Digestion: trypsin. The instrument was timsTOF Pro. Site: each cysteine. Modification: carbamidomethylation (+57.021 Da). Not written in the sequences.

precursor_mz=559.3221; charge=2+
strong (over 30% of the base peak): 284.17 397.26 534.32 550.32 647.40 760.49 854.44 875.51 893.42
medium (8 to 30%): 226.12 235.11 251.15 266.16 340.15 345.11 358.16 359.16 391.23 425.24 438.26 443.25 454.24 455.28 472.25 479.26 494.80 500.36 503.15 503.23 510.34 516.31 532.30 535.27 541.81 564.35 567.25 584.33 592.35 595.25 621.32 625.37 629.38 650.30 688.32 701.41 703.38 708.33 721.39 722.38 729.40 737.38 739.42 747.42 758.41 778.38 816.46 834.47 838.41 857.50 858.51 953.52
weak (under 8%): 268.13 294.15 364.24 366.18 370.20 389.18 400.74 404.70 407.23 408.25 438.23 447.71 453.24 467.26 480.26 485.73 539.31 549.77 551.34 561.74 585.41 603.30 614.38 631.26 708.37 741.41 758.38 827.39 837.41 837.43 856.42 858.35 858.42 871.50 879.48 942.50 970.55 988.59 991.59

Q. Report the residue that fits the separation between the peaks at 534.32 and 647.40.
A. The gap equals 113.08 and corresponds to leucine or isoleucine (L/I), which has a residue mass of 113.08.

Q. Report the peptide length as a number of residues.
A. Length: 9 residues.

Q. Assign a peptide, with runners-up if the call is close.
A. ELDIIHLHK (0.99)

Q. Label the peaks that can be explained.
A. 266.16: y2-H2O, 284.17: y2, 340.15: b3-H2O, 358.16: b3, 397.26: y3, 438.26: y7 2+, 453.24: b4-H2O, 455.28: int LDII, 479.26: int DIIH, 494.80: y8 2+, 516.31: y4-H2O, 534.32: y4, 550.32: p-H2O 2+, 584.33: b5, 647.40: y5, 703.38: b6-H2O, 721.39: b6, 760.49: y6, 816.46: b7-H2O, 834.47: b7, 857.50: y7-H2O, 875.51: y7, 953.52: b8-H2O, 988.59: y8

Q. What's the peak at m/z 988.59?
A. m/z 988.59: y8, the last 8 residues (LDIIHLHK), charge 1+.